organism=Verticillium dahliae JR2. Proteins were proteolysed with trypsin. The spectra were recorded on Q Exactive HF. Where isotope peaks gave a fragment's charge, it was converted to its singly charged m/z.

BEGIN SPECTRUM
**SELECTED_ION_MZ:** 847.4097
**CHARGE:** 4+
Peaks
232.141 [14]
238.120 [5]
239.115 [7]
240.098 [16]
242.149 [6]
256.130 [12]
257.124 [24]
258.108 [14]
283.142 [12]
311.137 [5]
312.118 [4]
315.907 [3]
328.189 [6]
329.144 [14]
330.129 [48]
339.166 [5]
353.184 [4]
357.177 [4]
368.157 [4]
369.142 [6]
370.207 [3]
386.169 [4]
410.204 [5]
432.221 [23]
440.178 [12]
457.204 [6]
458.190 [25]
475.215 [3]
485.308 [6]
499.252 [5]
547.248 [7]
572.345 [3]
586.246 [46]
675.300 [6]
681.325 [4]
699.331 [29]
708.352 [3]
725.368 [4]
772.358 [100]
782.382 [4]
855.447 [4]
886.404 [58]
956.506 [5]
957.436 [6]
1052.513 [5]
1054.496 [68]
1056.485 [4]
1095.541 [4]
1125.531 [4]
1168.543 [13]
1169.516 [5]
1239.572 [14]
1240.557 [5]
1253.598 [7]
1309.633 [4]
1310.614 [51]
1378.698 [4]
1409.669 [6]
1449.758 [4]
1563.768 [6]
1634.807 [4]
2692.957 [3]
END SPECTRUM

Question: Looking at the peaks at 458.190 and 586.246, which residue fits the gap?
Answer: The spacing comes out at 128.056. That corresponds to glutamine (Q), residue mass 128.059.

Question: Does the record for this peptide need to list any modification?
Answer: Yes, namely acetylation on the N-terminus.

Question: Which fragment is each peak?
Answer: 232.14 [y2] | 432.22 [y4] | 547.25 [y5] | 675.30 [y6] | 772.36 [y7] | 886.40 [y8] | 957.44 [y9] | 1054.50 [y10] | 1168.54 [y11] | 1239.57 [y12] | 1310.61 [y13] | 1409.67 [y14] | 1095.54 [y22²⁺] | 330.13 [b3] | 458.19 [b4] | 586.25 [b5] | 699.33 [b6] | 312.12 [b3-H2O] | 440.18 [b4-H2O] | 681.33 [b6-H2O] | 238.12 [int PGT-H2O] | 239.12 [int TH] | 240.10 [int EQ-H2O] | 242.15 [int QI] | 256.13 [int PGT] | 257.12 [int QQ] | 258.11 [int EQ] | 283.14 [int ANP] | 311.14 [int AEQ-H2O] | 329.14 [int AEQ] | 357.18 [int PGTT] | 368.16 [int EQQ-H2O] | 370.21 [int QQI] | 386.17 [int EQQ] | 457.20 [int AEQQ] | 499.25 [int EQQI]

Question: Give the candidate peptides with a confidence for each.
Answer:
1) [Acetyl]-SAEQQIAPGTTASSASPITHVAANPANPQDAEGR 99%

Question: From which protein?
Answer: adenine phosphoribosyltransferase (BJF96_g675, A0A2J8E926), residues 2 to 35 (other genes whose proteins hold it: 1).

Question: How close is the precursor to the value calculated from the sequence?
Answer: The calculated m/z is 847.4106, so the error is -1.1 ppm.

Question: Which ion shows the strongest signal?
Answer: For m/z 772.358, the assignment is y7: the last 7 residues (PQDAEGR), charge 1+.

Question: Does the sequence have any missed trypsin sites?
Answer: No site was missed.